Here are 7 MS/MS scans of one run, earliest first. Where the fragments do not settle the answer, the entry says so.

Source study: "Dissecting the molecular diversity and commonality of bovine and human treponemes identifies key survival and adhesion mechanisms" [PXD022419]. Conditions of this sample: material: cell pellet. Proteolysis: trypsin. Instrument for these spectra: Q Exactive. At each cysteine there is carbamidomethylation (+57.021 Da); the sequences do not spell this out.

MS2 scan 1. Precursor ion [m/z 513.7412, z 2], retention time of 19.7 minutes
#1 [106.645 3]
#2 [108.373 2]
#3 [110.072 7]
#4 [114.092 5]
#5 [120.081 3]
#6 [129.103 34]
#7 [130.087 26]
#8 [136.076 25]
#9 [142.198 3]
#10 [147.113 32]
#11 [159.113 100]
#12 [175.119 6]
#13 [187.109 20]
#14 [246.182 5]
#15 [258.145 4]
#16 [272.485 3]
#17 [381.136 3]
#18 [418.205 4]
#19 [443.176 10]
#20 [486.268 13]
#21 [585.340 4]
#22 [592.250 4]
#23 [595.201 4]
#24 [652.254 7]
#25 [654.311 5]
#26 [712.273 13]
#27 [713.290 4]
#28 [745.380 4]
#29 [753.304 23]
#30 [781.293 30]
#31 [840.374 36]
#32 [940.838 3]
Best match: SVADQEEVK with a sodium ion in place of a proton (+21.982 Da); the site is not settled
Est. probability: 90%
Alternatives: n/a
Interpreted peaks:
a(2)+	159.113
y(7)+	840.374
y(1)-H2O+	129.103
y(1)+	147.113
b(7)+	781.293
y(1)-NH3+	130.087
a(7)+	753.304
b(2)+	187.109
b(6)+	652.254
y(2)+	246.182
y(5)+	654.311
b(3)+	258.145

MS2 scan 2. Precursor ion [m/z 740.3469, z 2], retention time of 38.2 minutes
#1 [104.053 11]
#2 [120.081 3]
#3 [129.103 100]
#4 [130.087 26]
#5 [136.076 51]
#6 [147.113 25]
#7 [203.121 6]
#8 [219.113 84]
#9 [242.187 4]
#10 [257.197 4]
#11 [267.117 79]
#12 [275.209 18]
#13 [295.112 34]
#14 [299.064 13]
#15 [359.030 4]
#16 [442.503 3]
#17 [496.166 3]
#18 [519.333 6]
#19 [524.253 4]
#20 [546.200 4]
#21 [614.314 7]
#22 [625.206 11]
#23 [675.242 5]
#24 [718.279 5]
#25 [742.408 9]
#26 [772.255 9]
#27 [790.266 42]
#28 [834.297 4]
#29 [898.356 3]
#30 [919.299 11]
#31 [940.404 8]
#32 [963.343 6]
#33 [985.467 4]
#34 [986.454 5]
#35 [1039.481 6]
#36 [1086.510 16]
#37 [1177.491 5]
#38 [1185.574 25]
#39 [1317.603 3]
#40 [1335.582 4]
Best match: YMVTAEDEMLKK + a sodium ion in place of a proton (+21.982 Da) (site open)
Est. probability: 90%
Alternatives: n/a
Interpreted peaks:
y(1)-H2O+	129.103
a(2)+	267.117
immonium Y	136.076
b(2)+	295.112
y(1)-NH3+	130.087
y(10)+	1185.574
y(1)+	147.113
y(2)+	275.209
y(9)+	1086.510
immonium M	104.053
y(4)+	519.333
y(8)+	985.467
LK internal	242.187
y(2)-H2O+	257.197

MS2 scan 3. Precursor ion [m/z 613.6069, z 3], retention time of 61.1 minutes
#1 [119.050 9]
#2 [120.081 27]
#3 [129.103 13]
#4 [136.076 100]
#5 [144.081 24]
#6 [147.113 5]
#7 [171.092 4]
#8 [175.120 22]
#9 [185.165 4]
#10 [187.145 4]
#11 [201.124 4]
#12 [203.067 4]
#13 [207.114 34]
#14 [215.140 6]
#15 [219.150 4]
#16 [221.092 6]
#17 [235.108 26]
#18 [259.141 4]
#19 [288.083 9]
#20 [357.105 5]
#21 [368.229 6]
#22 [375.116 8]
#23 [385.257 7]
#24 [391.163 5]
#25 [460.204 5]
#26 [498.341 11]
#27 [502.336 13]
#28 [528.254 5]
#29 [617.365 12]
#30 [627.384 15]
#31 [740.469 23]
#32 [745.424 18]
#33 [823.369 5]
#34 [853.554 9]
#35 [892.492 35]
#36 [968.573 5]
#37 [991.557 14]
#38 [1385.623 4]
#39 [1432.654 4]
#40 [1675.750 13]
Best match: unknown

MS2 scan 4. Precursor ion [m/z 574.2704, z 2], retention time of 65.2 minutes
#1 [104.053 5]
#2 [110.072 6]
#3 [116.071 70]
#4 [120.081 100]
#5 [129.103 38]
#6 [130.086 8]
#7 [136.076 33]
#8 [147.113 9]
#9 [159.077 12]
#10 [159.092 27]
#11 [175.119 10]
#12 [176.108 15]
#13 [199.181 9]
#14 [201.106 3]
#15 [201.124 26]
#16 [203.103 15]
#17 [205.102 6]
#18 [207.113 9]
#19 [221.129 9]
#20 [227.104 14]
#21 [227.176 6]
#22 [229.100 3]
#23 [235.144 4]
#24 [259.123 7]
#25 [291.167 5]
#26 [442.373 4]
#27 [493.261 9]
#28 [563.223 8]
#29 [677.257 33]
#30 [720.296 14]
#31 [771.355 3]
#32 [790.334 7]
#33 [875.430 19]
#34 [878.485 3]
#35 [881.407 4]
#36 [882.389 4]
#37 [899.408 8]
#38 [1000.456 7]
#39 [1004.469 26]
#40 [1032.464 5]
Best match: FTQYDILEP, carrying a sodium ion in place of a proton (+21.982 Da) at an undetermined site
Est. probability: 90%
Alternatives: n/a
Interpreted peaks:
immonium F	120.081
y(1)+	116.071
immonium Y	136.076
b(5)+	677.257
a(8)+	1004.469
y(2)-H2O+	227.104
a(2)+	221.129
IL-CO internal	199.181
y(7)+	899.408
y(8)+	1000.456
b(6)+	790.334
IL internal	227.176
b(8)+	1032.464
y(7)-NH3+	882.389
y(7)-H2O+	881.407
y(6)+	771.355

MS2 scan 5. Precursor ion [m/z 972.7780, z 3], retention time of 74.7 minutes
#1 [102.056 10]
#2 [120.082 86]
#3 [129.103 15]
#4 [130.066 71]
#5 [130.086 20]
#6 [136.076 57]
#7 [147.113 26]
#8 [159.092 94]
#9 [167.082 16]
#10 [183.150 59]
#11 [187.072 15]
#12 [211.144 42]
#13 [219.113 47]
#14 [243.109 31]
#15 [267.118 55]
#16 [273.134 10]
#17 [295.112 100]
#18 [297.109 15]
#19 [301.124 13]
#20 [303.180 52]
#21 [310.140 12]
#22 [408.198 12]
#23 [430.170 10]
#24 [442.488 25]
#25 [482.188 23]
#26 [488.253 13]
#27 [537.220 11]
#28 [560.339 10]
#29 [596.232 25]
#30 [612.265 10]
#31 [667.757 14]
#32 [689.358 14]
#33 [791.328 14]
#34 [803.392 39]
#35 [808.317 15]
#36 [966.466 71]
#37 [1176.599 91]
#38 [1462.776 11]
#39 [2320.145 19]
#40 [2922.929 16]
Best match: AGNPPDGDNPDGQNWGFPIYNWENLK selected as M+1
Est. probability: 60%
Alternatives: n/a
Interpreted peaks:
immonium W	159.092
y(9)+	1176.599
immonium F	120.082
y(7)+	966.466
PI-CO internal	183.150
immonium Y	136.076
PI internal	211.144
y(6)+	803.392
b(3)+	243.109
y(1)+	147.113
PPDGDN internal	596.232
PPDGD internal	482.188
y(1)-NH3+	130.086
y(1)-H2O+	129.103
y(5)+	689.358
PPD internal	310.140
NWE internal	430.170
immonium E	102.056

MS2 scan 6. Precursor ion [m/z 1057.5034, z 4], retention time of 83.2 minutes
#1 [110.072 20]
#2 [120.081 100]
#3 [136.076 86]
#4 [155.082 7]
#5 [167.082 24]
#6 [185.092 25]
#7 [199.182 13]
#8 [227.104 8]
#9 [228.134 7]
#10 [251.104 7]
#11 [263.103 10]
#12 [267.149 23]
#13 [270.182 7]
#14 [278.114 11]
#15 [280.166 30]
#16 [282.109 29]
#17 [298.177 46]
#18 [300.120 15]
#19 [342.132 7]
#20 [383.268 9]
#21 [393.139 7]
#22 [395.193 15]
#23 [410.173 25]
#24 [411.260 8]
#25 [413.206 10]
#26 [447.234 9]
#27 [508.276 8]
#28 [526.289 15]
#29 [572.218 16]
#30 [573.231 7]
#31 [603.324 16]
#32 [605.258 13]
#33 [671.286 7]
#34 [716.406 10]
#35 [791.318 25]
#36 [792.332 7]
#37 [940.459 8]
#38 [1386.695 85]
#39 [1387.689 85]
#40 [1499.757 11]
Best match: FFDYYTANPGSTFDADYNLLDPSIIPEN[+0.9840]TEVLGVYHK
Est. probability: 60%
Alternatives: n/a
Interpreted peaks:
immonium F	120.081
immonium Y	136.076
y(12)+ isotope	1387.689
y(12)+	1386.695
PSI internal	298.177
PSI-H2O internal	280.166
DPS-H2O internal	282.109
PS internal	185.092
b(3)+	410.173
PS-H2O internal	167.082
a(2)+	267.149
immonium H	110.072
y(5)+	603.324
PEN[+0.9840]TE internal	572.218
DPS internal	300.120
PGSTFD internal	605.258
y(13)+	1499.757
YN internal	278.114
FD internal	263.103
y(6)+	716.406
y(3)+	447.234
PSII internal	411.260
PE internal	227.104
PEN[+0.9840]TEV internal	671.286
DYN internal	393.139
b(4)+	573.231
VLG internal	270.182
PG internal	155.082
NL internal	228.134

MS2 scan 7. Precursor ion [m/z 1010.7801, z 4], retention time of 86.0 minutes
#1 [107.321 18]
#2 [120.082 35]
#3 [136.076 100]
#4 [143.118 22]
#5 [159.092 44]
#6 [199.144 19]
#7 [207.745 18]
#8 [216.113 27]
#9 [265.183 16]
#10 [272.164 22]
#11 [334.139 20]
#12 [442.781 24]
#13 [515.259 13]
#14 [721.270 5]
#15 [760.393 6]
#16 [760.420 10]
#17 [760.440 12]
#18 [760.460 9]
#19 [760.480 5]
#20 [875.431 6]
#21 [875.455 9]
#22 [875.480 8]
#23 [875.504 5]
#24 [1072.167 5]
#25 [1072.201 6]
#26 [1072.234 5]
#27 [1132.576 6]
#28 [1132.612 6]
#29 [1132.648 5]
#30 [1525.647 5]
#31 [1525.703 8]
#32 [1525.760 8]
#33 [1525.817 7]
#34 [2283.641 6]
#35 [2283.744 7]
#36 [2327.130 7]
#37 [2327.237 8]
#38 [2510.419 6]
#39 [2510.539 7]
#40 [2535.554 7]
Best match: VVGWTLGIYPTEETAAEALKEGTLFVMEKDGTVVASAR selected as M+1
Est. probability: 60%
Alternatives: n/a
Interpreted peaks:
immonium Y	136.076
immonium W	159.092
immonium F	120.082
b(2)+	199.144
y(8)+	760.440
y(9)+	875.455
y(29)++	1525.760
y(11)+	1132.612